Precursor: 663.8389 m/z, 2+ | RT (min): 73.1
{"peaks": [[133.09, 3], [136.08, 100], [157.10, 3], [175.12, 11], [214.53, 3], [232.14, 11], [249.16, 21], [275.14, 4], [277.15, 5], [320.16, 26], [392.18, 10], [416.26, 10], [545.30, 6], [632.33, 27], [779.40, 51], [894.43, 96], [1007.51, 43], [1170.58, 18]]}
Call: GVYLDFSEAIGR 99%
Modified residues: none
Elemental formula: C60H91N15O19
Calculated mass: 1325.6616 Da
Precursor mass error: +1.3 ppm
Intensity explained: 98%
Bonds covered: 9 of 11
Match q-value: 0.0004
Neutral mass: 1325.663 Da
Order taken from the database: G1-V2, A9-I10
Explained peaks: 175.12: y1; 232.14: y2; 416.26: y4; 545.30: y5; 632.33: y6; 779.40: y7; 894.43: y8; 1007.51: y9; 1170.58: y10; 157.10: b2; 320.16: b3; 249.16: int YL-CO; 277.15: int YL; 392.18: int YLD; 136.08: imm Y

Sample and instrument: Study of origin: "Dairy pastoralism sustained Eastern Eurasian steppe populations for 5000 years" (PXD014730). Recorded for this sample: organism: Homo sapiens (ancient); material: dental calculus; extract: demineralized, SP3 protein extraction. Enzyme used for proteolysis: trypsin. Spectrometer: Q Exactive.